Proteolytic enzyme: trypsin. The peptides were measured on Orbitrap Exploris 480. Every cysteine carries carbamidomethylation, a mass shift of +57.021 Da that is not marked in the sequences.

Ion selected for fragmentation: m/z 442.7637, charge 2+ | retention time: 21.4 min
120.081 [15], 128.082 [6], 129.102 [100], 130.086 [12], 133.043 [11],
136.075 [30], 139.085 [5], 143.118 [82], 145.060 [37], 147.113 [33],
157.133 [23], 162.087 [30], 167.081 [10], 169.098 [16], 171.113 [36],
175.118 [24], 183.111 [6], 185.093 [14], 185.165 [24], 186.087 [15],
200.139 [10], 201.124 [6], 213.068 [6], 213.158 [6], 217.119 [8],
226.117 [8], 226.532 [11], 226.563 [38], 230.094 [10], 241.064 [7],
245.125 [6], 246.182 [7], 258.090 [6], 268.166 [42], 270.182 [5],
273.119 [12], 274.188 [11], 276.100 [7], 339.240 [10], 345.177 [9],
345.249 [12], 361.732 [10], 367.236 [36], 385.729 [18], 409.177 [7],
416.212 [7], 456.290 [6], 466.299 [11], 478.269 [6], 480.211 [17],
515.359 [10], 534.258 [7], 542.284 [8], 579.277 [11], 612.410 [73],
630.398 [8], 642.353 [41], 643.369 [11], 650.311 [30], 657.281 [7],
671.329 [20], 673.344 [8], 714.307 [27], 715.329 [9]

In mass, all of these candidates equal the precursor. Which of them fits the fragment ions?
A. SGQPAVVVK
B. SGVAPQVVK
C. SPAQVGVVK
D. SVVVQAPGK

Choice A (SGQPAVVVK). Matched b and y ions: 7 for A, 4 for B, 4 for C and 1 for D.

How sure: near certain, 99%
Ion assignments:
129.102,y(1)-H2O
130.086,y(1)-NH3
145.060,b(2)
147.113,y(1)
245.125,a(3)
246.182,y(2)
273.119,b(3)
345.249,y(3)
515.359,y(5)
612.410,y(6)